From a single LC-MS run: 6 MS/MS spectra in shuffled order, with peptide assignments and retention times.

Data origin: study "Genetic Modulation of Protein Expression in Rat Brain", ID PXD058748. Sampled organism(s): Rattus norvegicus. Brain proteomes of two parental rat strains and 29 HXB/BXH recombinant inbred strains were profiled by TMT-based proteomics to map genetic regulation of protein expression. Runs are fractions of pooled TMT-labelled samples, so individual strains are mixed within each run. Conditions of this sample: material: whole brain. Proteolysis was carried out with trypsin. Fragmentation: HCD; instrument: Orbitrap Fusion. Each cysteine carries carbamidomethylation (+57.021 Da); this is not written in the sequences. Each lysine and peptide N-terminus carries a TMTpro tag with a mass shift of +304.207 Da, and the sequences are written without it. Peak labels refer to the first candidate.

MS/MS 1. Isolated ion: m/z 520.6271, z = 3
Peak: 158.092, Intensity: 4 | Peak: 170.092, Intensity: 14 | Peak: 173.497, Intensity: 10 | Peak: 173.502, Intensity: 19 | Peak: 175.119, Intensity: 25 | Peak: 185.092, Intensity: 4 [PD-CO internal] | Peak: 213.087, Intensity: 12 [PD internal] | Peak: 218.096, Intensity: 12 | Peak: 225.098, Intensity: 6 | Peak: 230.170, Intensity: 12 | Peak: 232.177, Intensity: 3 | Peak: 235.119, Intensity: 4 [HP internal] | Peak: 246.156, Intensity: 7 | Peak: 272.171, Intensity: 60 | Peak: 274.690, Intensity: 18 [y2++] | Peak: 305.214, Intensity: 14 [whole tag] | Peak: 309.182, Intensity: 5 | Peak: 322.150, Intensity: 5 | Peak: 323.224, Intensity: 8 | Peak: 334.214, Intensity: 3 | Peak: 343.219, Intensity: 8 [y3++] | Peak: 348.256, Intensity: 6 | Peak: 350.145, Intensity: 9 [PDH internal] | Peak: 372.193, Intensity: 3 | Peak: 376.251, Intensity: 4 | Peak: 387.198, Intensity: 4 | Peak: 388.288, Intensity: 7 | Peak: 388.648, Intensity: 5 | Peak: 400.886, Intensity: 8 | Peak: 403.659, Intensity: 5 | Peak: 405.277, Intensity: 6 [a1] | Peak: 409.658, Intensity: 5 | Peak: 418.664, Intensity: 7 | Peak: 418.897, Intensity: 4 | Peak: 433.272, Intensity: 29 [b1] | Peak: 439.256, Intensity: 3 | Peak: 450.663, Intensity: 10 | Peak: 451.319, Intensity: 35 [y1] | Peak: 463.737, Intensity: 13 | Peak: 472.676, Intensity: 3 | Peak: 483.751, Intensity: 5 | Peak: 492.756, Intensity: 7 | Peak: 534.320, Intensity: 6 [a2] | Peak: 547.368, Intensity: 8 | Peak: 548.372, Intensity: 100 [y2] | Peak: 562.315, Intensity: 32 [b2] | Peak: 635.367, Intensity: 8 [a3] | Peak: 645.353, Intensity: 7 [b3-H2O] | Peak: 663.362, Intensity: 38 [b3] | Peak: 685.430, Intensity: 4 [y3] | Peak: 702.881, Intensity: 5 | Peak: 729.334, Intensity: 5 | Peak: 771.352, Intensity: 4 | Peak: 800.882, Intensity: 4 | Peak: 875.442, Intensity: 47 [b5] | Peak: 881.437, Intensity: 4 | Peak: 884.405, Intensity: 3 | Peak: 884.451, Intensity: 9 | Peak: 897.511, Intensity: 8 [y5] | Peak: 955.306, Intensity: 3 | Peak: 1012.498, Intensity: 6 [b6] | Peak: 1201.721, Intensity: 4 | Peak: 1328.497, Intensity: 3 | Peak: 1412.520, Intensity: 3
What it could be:
- QETPDHPK [99%]
Eluted at 14.4 min

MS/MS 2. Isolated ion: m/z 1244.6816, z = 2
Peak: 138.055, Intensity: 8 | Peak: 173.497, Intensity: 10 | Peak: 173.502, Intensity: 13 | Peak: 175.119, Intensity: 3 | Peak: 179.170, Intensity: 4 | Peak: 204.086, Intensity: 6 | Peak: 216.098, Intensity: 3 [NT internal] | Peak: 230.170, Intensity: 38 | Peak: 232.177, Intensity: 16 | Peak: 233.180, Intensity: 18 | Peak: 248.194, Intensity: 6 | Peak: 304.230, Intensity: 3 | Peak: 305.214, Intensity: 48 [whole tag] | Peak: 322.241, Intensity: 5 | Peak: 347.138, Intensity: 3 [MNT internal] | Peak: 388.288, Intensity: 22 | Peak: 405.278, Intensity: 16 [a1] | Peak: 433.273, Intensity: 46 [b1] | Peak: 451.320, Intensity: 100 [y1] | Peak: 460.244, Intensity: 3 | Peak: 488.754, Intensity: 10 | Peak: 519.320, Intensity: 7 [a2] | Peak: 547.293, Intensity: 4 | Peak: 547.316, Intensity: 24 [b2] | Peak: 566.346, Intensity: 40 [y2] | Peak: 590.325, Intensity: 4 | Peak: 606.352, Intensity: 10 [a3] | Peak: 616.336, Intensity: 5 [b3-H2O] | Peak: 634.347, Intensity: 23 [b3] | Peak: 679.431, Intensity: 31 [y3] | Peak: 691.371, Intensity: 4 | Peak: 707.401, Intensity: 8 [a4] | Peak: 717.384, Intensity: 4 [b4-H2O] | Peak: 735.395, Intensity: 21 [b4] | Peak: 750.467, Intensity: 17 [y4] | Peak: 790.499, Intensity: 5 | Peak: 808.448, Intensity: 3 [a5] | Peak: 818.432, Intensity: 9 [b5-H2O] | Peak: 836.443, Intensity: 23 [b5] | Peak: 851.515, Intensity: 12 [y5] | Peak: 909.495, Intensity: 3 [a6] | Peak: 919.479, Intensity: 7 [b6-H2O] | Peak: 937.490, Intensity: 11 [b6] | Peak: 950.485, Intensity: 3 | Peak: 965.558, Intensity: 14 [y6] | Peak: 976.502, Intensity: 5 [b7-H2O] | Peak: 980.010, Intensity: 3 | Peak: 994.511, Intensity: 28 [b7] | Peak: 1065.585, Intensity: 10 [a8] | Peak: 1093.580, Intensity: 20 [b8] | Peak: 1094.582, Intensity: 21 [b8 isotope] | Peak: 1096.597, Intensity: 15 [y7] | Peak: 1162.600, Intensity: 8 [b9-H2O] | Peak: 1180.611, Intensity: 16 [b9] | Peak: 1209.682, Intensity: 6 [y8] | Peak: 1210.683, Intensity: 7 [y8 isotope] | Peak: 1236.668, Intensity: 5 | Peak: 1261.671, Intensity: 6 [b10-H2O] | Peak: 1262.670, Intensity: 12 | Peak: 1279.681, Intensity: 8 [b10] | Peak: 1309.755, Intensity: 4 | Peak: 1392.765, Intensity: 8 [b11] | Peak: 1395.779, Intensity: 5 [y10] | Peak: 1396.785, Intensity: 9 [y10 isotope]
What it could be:
- QNSTTTGVSVIMNTALDK [99%]
Eluted at 89.2 min

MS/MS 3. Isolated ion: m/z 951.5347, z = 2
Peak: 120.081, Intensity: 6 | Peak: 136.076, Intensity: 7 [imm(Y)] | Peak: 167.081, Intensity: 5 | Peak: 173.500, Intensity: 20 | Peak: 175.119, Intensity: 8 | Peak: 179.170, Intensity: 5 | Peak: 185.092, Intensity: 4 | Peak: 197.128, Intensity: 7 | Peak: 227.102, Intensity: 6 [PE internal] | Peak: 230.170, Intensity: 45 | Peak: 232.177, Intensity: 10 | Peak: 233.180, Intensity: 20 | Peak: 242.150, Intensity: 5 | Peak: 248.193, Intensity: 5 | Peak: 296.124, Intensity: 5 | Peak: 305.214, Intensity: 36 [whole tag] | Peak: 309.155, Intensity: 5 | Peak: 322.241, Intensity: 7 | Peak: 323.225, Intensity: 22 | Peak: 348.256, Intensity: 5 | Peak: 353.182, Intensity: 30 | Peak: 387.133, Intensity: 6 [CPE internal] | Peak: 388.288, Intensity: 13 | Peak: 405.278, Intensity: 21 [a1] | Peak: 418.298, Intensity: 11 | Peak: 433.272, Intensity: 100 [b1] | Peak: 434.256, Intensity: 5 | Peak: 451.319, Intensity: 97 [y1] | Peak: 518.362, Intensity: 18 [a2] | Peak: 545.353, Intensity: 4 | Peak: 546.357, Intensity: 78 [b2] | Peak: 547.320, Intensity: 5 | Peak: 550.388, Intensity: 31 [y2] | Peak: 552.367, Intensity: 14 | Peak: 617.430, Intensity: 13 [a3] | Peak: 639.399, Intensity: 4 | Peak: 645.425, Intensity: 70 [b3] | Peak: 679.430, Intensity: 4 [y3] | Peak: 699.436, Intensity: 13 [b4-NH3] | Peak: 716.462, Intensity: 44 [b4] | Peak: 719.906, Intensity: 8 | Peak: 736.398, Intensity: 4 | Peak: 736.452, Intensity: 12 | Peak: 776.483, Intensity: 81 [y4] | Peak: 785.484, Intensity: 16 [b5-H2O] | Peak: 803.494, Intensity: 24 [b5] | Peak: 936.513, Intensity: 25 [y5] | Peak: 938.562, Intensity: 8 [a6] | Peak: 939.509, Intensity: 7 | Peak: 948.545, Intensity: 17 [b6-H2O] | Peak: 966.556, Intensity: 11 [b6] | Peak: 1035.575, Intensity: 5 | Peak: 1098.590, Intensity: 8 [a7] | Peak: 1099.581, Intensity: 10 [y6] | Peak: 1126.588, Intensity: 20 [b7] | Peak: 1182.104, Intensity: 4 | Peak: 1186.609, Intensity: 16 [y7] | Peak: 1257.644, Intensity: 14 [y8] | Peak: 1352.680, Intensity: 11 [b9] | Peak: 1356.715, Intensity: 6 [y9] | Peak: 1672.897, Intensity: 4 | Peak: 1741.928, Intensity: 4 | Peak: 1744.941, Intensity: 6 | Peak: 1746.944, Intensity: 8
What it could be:
- QLVASYCPEVK [99%]
Eluted at 57.0 min

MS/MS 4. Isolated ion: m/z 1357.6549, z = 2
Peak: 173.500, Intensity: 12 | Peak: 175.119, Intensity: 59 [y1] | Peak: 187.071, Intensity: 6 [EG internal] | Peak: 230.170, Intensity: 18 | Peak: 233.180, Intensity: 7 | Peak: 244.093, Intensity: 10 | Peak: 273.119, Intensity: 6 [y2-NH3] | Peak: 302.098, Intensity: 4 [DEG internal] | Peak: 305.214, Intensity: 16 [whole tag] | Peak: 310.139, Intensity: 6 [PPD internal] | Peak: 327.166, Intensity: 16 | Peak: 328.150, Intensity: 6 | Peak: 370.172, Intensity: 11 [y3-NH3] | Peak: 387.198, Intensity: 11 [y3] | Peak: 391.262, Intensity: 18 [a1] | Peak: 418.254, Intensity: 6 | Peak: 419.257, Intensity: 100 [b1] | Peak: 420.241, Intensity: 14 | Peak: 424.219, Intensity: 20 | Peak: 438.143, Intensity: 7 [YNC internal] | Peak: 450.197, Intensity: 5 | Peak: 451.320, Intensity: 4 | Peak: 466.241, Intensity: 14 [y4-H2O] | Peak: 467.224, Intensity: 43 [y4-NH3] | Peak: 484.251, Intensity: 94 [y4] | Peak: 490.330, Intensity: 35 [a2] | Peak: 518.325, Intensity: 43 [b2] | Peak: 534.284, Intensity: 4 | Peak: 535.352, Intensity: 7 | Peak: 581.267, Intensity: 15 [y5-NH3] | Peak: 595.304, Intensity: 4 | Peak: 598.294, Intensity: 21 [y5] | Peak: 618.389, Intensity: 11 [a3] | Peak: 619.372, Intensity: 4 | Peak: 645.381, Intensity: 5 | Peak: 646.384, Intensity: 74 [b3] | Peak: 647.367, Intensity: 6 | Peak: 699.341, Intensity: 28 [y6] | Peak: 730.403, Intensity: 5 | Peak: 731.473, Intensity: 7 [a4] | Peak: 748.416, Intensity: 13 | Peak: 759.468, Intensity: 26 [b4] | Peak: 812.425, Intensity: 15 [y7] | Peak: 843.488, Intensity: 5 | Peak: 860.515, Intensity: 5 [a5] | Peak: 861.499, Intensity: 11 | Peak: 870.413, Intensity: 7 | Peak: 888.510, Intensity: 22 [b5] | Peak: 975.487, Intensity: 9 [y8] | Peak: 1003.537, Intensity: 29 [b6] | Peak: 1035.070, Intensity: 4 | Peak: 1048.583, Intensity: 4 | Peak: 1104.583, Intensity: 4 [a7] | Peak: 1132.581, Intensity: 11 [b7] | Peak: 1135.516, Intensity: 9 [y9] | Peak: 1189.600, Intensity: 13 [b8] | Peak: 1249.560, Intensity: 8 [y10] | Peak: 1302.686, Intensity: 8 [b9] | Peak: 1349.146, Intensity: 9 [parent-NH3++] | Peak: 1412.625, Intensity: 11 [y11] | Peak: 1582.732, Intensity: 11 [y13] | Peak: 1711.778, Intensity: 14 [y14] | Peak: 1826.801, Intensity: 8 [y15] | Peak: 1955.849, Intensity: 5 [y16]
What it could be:
- NVQLEDEGIYNCYITNPPDR [99%]
Eluted at 72.3 min

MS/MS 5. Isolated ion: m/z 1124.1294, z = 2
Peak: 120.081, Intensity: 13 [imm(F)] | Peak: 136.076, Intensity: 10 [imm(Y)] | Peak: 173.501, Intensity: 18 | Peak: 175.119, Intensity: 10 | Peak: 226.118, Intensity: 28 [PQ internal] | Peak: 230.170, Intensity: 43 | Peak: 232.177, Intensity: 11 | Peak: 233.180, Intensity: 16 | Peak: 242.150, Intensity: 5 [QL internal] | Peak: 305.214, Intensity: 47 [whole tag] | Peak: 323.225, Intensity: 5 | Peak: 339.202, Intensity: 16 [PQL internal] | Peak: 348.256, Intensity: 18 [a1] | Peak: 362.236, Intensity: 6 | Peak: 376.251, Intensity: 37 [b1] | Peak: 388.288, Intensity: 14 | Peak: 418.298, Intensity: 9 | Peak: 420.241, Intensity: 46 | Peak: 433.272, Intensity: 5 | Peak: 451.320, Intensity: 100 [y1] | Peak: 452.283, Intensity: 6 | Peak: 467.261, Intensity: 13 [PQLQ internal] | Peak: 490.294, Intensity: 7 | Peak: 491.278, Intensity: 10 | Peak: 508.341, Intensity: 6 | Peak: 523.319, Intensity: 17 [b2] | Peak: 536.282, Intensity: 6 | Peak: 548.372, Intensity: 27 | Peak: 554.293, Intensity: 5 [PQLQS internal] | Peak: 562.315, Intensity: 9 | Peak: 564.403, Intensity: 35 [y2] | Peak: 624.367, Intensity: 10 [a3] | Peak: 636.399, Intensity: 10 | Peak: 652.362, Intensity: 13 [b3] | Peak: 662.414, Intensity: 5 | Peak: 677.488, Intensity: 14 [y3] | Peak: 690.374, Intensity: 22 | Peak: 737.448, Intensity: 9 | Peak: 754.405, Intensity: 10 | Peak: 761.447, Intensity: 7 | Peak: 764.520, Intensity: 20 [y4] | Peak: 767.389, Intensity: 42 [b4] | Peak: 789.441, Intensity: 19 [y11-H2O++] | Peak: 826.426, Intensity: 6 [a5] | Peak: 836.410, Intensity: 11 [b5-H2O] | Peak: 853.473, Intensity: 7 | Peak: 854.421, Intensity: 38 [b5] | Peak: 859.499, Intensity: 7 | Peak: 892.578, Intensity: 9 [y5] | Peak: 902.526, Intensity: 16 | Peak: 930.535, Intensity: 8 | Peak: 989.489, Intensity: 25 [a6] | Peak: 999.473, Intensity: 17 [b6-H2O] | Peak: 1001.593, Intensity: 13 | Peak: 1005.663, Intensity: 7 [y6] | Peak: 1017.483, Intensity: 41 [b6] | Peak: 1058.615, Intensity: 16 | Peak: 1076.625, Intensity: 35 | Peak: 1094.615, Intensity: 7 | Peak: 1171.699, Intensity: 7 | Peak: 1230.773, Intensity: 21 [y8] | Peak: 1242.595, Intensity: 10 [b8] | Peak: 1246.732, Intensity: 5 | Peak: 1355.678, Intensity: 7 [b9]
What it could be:
- AFEDSYPQLQSIIK [99%]
Eluted at 91.0 min

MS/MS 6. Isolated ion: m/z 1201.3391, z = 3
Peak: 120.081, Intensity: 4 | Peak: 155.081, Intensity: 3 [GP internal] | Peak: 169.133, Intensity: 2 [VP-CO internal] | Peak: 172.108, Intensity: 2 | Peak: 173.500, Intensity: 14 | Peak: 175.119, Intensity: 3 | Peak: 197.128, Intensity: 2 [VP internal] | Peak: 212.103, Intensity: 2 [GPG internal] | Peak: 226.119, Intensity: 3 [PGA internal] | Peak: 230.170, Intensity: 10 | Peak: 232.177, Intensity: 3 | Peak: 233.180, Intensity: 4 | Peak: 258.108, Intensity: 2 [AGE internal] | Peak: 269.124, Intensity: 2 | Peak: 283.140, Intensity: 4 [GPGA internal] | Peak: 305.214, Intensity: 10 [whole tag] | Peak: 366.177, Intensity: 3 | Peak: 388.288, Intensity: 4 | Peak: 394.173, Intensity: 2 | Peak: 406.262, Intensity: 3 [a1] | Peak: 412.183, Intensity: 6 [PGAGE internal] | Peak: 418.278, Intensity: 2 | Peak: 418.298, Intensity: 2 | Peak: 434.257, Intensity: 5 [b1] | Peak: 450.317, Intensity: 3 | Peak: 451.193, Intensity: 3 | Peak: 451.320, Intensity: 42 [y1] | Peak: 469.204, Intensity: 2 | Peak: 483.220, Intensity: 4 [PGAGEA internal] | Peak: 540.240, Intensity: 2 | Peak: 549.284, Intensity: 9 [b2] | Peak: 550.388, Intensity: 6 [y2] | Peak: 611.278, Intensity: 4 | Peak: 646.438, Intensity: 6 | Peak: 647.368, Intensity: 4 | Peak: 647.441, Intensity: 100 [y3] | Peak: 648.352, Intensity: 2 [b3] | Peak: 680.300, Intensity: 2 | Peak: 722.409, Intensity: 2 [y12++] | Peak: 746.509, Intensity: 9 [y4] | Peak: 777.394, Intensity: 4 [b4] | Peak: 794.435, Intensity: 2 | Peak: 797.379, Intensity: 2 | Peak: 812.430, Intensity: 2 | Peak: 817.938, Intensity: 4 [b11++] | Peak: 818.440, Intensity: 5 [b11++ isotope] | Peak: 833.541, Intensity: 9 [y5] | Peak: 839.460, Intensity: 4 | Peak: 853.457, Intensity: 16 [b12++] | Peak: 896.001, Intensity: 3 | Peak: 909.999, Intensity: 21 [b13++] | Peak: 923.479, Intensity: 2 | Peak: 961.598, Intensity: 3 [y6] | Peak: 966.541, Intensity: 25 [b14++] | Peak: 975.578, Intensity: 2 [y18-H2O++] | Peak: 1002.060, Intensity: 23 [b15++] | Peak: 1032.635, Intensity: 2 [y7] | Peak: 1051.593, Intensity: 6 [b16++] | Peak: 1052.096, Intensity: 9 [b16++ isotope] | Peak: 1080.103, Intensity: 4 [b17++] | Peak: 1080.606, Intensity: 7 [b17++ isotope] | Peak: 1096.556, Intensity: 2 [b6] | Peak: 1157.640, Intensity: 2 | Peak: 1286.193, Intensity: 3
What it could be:
- EDVEYRPLTLNALLAVGPGAGEAQSVPVK [99%]
Eluted at 93.4 min